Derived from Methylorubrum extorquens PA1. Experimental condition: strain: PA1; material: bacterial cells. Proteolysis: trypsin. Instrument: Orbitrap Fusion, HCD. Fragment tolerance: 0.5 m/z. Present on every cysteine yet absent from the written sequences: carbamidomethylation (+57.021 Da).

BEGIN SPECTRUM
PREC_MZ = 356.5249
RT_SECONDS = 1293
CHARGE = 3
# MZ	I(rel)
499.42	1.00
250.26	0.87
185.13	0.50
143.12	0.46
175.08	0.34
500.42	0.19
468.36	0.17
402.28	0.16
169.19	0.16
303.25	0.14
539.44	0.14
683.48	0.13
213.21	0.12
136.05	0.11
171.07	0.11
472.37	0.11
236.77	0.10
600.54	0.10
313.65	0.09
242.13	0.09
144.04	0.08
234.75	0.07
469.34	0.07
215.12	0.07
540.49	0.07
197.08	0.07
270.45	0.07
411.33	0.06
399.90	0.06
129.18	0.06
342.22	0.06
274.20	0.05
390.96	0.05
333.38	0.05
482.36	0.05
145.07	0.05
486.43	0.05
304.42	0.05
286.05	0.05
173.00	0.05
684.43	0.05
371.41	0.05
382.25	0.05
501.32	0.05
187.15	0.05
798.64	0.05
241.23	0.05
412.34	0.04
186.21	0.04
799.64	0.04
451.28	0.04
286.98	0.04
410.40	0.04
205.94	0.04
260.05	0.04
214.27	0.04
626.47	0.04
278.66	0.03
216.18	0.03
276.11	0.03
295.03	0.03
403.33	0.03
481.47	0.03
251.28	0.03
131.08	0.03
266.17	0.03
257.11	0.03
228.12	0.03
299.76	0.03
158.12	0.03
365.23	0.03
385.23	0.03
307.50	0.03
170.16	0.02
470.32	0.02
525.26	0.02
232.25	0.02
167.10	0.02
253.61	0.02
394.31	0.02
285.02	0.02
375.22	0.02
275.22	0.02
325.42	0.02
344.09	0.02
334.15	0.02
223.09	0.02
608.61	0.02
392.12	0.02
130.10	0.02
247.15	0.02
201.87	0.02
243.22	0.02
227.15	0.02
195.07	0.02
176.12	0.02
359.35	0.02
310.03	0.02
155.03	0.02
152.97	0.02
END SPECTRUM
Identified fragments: y1 +R at 175.08 | y2 +V at 274.20 | y3 +H at 411.33 | y4 +G at 468.36 | y5 +A at 539.44 | y6 +S at 626.47 | y6 2+ at 313.65 | y7 +G at 683.48 | b2 +GL at 171.07 | b4 +VD at 385.23 | b7 +GSA at 600.54 | a2 at 143.12 | a3 at 242.13 | y4 13C at 469.34 | y7 13C at 684.43
Sequence: GLVDGSAGHVR
Confidence in the match: firm
Modifications: none
Error: +0.9 ppm
Intensity explained: 24%
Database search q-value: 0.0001
Order not shown by the fragments: G1-L2, V3-D4